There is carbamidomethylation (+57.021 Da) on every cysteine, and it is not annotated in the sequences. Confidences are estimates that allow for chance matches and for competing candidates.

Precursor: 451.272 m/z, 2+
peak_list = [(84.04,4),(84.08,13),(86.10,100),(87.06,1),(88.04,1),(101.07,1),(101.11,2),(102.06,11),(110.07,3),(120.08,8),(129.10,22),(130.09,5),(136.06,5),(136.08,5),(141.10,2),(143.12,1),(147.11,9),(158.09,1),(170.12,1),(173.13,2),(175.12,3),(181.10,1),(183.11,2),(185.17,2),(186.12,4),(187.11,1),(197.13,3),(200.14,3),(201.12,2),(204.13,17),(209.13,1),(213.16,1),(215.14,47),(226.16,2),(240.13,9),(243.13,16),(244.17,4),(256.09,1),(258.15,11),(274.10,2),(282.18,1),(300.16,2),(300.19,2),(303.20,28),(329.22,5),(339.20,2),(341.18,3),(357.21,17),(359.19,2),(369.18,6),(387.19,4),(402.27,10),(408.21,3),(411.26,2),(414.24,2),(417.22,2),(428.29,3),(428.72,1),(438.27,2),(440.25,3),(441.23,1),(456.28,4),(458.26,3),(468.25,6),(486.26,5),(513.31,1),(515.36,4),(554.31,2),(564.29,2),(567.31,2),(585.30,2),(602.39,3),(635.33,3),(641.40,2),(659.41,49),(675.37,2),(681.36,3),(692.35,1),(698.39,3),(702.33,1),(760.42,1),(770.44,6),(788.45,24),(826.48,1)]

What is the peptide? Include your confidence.
LEKN[+0.9840]LRK
Assignment confidence: 0.90

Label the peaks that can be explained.
84.04 [E-H2O immonium]; 84.08 [K-NH3 immonium]; 86.10 [L/I immonium]; 101.11 [K immonium]; 102.06 [E immonium]; 129.10 [y1-H2O]; 130.09 [y1-NH3]; 147.11 [y1]; 215.14 [a2]; 240.13 [internal-EK-H2O]; 243.13 [b2]; 258.15 [internal-EK]; 303.20 [y2]; 357.21 [internal-KN[+0.9840]L]; 458.26 [a4]; 468.25 [b4-H2O]; 486.26 [b4]; 513.31 [y4-H2O]; 659.41 [y5]; 770.44 [y6-H2O]; 788.45 [y6]

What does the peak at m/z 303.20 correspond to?
m/z 303.20: y2, the last 2 residues (RK), charge 1+.

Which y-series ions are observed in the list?
y1, y2, y5 and y6.

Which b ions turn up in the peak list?
b2 and b4.